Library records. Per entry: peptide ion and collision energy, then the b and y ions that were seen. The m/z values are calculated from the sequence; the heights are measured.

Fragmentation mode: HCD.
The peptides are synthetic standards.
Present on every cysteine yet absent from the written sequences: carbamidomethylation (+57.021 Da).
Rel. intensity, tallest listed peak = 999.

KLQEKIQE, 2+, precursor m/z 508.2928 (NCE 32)
#1 [148.060, 214] y_1
#2 [242.186, 238] b_2
#3 [276.119, 285] y_2
#4 [370.245, 238] b_3
#5 [499.287, 999] b_4
#6 [517.298, 309] y_4
#7 [627.382, 357] b_5
#8 [646.341, 357] y_5
#9 [740.466, 333] b_6
#10 [774.399, 642] y_6
#11 [887.483, 595] y_7

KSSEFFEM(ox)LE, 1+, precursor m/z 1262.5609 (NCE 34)
#1 [148.060, 50] y_1
#2 [216.134, 100] b_2
#3 [303.166, 60] b_3
#4 [408.180, 250] y_3
#5 [432.209, 360] b_4
#6 [537.222, 130] y_4
#7 [579.277, 659] b_5
#8 [684.291, 110] y_5
#9 [726.346, 779] b_6
#10 [855.388, 999] b_7
#11 [1002.424, 300] b_8
#12 [1115.508, 230] b_9

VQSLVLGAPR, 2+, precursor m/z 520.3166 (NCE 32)
#1 [175.119, 10] y_1
#2 [228.134, 400] b_2
#3 [272.172, 60] y_2
#4 [315.166, 120] b_3
#5 [343.209, 30] y_3
#6 [400.230, 340] y_4
#7 [428.250, 60] b_4
#8 [513.314, 420] y_5
#9 [527.319, 10] b_5
#10 [612.383, 320] y_6
#11 [725.467, 150] y_7
#12 [812.499, 999] y_8
#13 [940.557, 20] y_9

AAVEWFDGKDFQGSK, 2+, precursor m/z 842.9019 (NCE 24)
#1 [143.081, 90] b_2
#2 [147.113, 130] y_1
#3 [234.145, 140] y_2
#4 [242.150, 440] b_3
#5 [291.166, 420] y_3
#6 [371.193, 669] b_4
#7 [419.225, 130] y_4
#8 [557.272, 370] b_5
#9 [564.770, 30] y_10^2
#10 [566.293, 440] y_5
#11 [657.809, 819] y_11^2
#12 [681.320, 220] y_6
#13 [704.340, 200] b_6
#14 [722.331, 859] y_12^2
#15 [771.865, 699] y_13^2
#16 [807.383, 150] y_14^2
#17 [809.415, 120] y_7
#18 [819.367, 300] b_7
#19 [866.437, 629] y_8
#20 [876.389, 30] b_8
#21 [981.464, 779] y_9
#22 [1004.484, 50] b_9
#23 [1119.510, 270] b_10
#24 [1128.532, 999] y_10
#25 [1266.579, 130] b_11
#26 [1314.611, 699] y_11
#27 [1394.638, 170] b_12
#28 [1443.654, 250] y_12
#29 [1451.659, 40] b_13
#30 [1538.691, 60] b_14
#31 [1542.722, 60] y_13

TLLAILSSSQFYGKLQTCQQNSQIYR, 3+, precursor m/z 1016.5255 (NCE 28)
#1 [175.119, 288] y_1
#2 [215.139, 880] b_2
#3 [328.223, 779] b_3
#4 [338.182, 271] y_2
#5 [399.260, 999] b_4
#6 [451.266, 152] y_3
#7 [512.344, 491] b_5
#8 [579.325, 85] y_4
#9 [625.428, 51] b_6
#10 [666.357, 203] y_5
#11 [780.400, 220] y_6
#12 [862.431, 203] y_14^2
#13 [908.458, 203] y_7
#14 [943.963, 152] y_15^2
#15 [1036.517, 169] y_8
#16 [1081.526, 85] y_17^2
#17 [1125.042, 237] y_18^2
#18 [1168.558, 305] y_19^2
#19 [1196.548, 220] y_9
#20 [1212.074, 610] y_20^2
#21 [1268.616, 491] y_21^2
#22 [1297.595, 356] y_10
#23 [1325.158, 152] y_22^2
#24 [1360.677, 85] y_23^2
#25 [1425.654, 254] y_11
#26 [1538.738, 220] y_12
#27 [1723.854, 102] y_14

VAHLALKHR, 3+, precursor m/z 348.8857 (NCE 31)
#1 [156.593, 230] y_2^2
#2 [171.113, 120] b_2
#3 [175.119, 659] y_1
#4 [220.640, 50] y_3^2
#5 [277.182, 80] y_4^2
#6 [308.172, 230] b_3
#7 [312.178, 809] y_2
#8 [312.701, 140] y_5^2
#9 [369.243, 250] y_6^2
#10 [421.256, 100] b_4
#11 [437.772, 709] y_7^2
#12 [440.273, 430] y_3
#13 [473.291, 400] y_8^2
#14 [492.293, 120] b_5
#15 [553.357, 320] y_4
#16 [605.377, 10] b_6
#17 [624.394, 999] y_5
#18 [737.478, 839] y_6

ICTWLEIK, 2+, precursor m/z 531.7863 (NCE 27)
#1 [147.113, 70] y_1
#2 [260.197, 150] y_2
#3 [274.122, 360] b_2
#4 [375.170, 40] b_3
#5 [389.239, 70] y_3
#6 [475.244, 180] y_7^2
#7 [502.324, 100] y_4
#8 [561.249, 30] b_4
#9 [674.333, 10] b_5
#10 [688.403, 190] y_5
#11 [789.451, 999] y_6
#12 [803.376, 40] b_6
#13 [949.481, 579] y_7

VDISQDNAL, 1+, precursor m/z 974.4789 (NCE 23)
#1 [328.187, 90] b_3
#2 [543.277, 180] b_5
#3 [560.267, 150] y_5
#4 [647.299, 290] y_6
#5 [658.304, 300] b_6
#6 [760.384, 120] y_7
#7 [772.347, 280] b_7
#8 [843.384, 999] b_8

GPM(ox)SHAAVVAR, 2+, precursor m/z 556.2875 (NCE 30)
#1 [155.081, 200] b_2
#2 [175.119, 390] y_1
#3 [246.156, 130] y_2
#4 [345.224, 190] y_3
#5 [362.217, 160] y_7^2
#6 [389.149, 150] b_4
#7 [444.293, 130] y_4
#8 [479.250, 230] y_9^2
#9 [515.330, 330] y_5
#10 [526.208, 220] b_5
#11 [527.777, 350] y_10^2
#12 [586.367, 999] y_6
#13 [597.245, 160] b_6
#14 [668.282, 100] b_7
#15 [723.426, 360] y_7
#16 [767.350, 100] b_8
#17 [810.458, 779] y_8
#18 [866.419, 110] b_9
#19 [957.493, 190] y_9

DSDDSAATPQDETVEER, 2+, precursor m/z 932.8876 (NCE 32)
#1 [175.119, 50] y_1
#2 [203.066, 80] b_2
#3 [304.162, 70] y_2
#4 [318.093, 100] b_3
#5 [433.120, 60] b_4
#6 [433.204, 50] y_3
#7 [520.152, 40] b_5
#8 [532.273, 30] y_4
#9 [551.754, 50] y_9^2
#10 [591.189, 60] b_6
#11 [602.278, 20] y_10^2
#12 [633.320, 50] y_5
#13 [662.226, 50] b_7
#14 [762.363, 100] y_6
#15 [763.274, 40] b_8
#16 [877.390, 60] y_7
#17 [1005.448, 30] y_8
#18 [1102.501, 999] y_9
#19 [1203.549, 300] y_10
#20 [1274.586, 200] y_11
#21 [1345.623, 70] y_12
#22 [1432.655, 30] y_13

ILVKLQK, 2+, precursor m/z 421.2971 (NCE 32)
#1 [147.113, 110] y_1
#2 [227.175, 350] b_2
#3 [275.171, 170] y_2
#4 [308.213, 60] y_5^2
#5 [326.244, 20] b_3
#6 [364.755, 210] y_6^2
#7 [388.255, 370] y_3
#8 [454.339, 120] b_4
#9 [516.350, 370] y_4
#10 [567.423, 30] b_5
#11 [615.419, 999] y_5
#12 [695.481, 20] b_6
#13 [728.503, 539] y_6

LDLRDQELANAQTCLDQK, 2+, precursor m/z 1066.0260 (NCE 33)
#1 [147.113, 62] y_1
#2 [275.171, 375] y_2
#3 [390.198, 250] y_3
#4 [503.282, 62] y_4
#5 [613.330, 62] b_5
#6 [663.313, 187] y_5
#7 [734.873, 42] b_13^2
#8 [764.361, 208] y_6
#9 [870.432, 187] b_7
#10 [951.971, 999] y_16^2
#11 [963.456, 83] y_8
#12 [983.516, 208] b_8
#13 [1054.553, 104] b_9
#14 [1077.499, 62] y_9
#15 [1148.536, 62] y_10
#16 [1168.596, 83] b_10
#17 [1239.633, 166] b_11
#18 [1367.691, 83] b_12
#19 [1390.663, 62] y_12

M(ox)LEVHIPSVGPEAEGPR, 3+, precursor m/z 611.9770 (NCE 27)
#1 [175.119, 20] y_1
#2 [261.127, 120] b_2
#3 [272.172, 30] y_2
#4 [313.652, 60] b_5^2
#5 [329.193, 260] y_3
#6 [370.194, 90] b_6^2
#7 [378.188, 999] y_7^2
#8 [390.169, 80] b_3
#9 [406.698, 529] y_8^2
#10 [418.720, 40] b_7^2
#11 [456.233, 80] y_9^2
#12 [458.236, 220] y_4
#13 [462.236, 200] b_8^2
#14 [489.238, 50] b_4
#15 [511.771, 30] b_9^2
#16 [529.273, 410] y_5
#17 [540.281, 130] b_10^2
#18 [548.275, 779] y_11^2
#19 [588.808, 10] b_11^2
#20 [604.817, 40] y_12^2
#21 [626.297, 340] b_5
#22 [653.329, 30] b_12^2
#23 [658.315, 240] y_6
#24 [673.347, 30] y_13^2
#25 [722.881, 30] y_14^2
#26 [739.381, 599] b_6
#27 [755.368, 599] y_7
#28 [787.402, 100] y_15^2
#29 [812.390, 729] y_8
#30 [843.944, 40] y_16^2
#31 [911.458, 100] y_9
#32 [923.466, 190] b_8
#33 [998.490, 90] y_10
#34 [1022.534, 140] b_9
#35 [1079.555, 150] b_10
#36 [1095.543, 280] y_11
#37 [1208.627, 10] y_12

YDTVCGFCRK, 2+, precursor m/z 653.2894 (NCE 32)
#1 [147.113, 20] y_1
#2 [279.098, 400] b_2
#3 [303.214, 40] y_2
#4 [380.145, 340] b_3
#5 [414.186, 220] y_6^2
#6 [463.245, 70] y_3
#7 [463.720, 100] y_7^2
#8 [479.214, 20] b_4
#9 [514.244, 300] y_8^2
#10 [571.758, 150] y_9^2
#11 [610.313, 60] y_4
#12 [667.334, 430] y_5
#13 [827.365, 999] y_6
#14 [926.434, 200] y_7
#15 [1027.481, 190] y_8
#16 [1142.508, 90] y_9